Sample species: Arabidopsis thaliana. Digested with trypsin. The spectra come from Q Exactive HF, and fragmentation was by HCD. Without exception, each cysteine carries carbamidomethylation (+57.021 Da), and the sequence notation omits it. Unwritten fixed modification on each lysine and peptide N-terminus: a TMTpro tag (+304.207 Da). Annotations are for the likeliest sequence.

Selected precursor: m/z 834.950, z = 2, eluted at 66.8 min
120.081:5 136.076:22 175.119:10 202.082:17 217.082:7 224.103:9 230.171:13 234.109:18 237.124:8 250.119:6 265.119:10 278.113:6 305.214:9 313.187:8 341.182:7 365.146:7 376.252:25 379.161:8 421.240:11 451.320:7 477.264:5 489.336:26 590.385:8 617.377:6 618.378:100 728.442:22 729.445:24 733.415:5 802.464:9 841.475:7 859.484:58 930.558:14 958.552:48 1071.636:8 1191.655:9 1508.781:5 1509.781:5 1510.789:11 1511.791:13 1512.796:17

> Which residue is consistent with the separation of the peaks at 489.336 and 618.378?
Observed difference: 129.042. Matching residue: glutamate (E). Residue mass: 129.043.

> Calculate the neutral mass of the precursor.
The m/z less the proton mass (1.00728), all multiplied by 2, is 1667.885 Da.

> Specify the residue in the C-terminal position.
Asparagine [N].

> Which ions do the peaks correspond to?
| m/z | ion |
|---|---|
| 234.11 | y2 +TN |
| 376.25 | b1 +A |
| 489.34 | b2 +L |
| 618.38 | b3 +E |
| 802.46 | b5 +PS |
| 859.48 | b6 +G |
| 958.55 | b7 +V |
| 1071.64 | b8 +I |
| 217.08 | y2-NH3 |
| 379.16 | y3-H2O |
| 841.48 | b6-H2O |
| 590.39 | a3 |
| 930.56 | a7 |
| 202.08 | int(SN) |
| 237.12 | int(YT-CO) |
| 250.12 | int(NY-CO) |
| 265.12 | int(YT) |
| 278.11 | int(NY) |
| 341.18 | int(PSGV) |
| 365.15 | int(SNY) |
| 136.08 | immonium Y |
| 305.21 | tag ion |

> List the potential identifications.
ALEPSGVISNYTN, probability 90%

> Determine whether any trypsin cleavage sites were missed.
No, none.

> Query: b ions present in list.
b1, b2, b3, b5, b6, b7 and b8.

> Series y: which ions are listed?
y2.

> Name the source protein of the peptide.
Allene oxide cyclase 2, chloroplastic (AOC2, Q9LS02), residues 241 to 253; number of other genes with the same peptide: 1.